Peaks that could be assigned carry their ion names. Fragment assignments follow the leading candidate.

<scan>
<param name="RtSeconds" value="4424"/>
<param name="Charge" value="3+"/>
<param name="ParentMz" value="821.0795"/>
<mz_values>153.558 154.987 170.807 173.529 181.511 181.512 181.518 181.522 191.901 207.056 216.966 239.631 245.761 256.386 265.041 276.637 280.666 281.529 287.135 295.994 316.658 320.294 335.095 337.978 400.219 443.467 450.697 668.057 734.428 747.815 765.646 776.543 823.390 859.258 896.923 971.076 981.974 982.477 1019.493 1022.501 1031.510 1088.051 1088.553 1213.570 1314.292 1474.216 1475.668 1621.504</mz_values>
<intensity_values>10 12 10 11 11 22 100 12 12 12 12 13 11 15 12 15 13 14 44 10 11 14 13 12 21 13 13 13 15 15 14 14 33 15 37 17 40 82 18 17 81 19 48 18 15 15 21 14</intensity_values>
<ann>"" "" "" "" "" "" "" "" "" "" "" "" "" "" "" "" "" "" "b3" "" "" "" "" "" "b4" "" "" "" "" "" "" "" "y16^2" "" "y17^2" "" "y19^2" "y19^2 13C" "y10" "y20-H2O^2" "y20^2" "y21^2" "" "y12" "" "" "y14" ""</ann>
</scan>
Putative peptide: TGQIVGLFGIFDGHGGPNAADYVR (0.90)
Mods: none
Elemental formula: C111H165N31O33
Calculated mass: 2460.2186 Da
Explained intensity: 42%
Backbone bonds with an ion: 8 of 23
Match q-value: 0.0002
Protein match: protein-serine/threonine phosphatase (CHLRE_12g529150v5, A0A2K3D4N8)
Protein positions: 51-74

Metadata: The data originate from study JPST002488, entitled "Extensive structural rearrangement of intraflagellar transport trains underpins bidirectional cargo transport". The sample derives from Chlamydomonas reinhardtii. Experimental condition: strain: CC-4422 (dhc1b-3, mt+); genotype: dhc1b-3 temperature-sensitive dynein-2 heavy chain mutant; material: cilia; treatment: 34 °C for 10 hours, in situ DSSO cross-linking; medium: Tris-acetate-phosphate (TAP); extract: DSSO cross-linked peptides, size exclusion chromatography fraction; fraction: SEC C4. Protein digestion was performed with trypsin. Which instrument? Orbitrap Eclipse.